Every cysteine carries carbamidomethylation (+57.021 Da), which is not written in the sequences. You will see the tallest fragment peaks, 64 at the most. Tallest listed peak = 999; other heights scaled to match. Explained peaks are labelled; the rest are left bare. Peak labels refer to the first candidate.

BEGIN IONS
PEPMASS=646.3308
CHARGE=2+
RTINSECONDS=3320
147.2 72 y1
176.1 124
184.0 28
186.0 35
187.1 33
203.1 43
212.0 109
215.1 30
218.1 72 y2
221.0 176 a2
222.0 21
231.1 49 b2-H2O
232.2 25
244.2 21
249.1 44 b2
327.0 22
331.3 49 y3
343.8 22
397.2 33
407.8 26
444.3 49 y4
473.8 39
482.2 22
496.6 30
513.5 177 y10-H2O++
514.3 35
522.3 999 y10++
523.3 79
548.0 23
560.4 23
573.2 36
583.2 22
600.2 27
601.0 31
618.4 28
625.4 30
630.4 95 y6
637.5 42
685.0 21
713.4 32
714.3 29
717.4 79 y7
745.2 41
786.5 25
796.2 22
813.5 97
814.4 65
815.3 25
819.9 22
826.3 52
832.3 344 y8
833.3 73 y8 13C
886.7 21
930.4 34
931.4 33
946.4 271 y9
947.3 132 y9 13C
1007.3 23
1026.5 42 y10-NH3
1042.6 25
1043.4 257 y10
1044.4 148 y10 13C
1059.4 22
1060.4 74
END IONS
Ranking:
- FTPNN[+0.9840]SADIIAK (likely)
- FTPN[+0.9840]NSADIIAK (long shot)
Species: Filifactor alocis
Measured neutral mass: 1290.647 Da

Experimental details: Taxonomy: Filifactor alocis. Enzyme used for proteolysis: trypsin. Which instrument and fragmentation? Orbitrap Fusion and HCD. Fragment masses are of low resolution, good to about 0.5 m/z.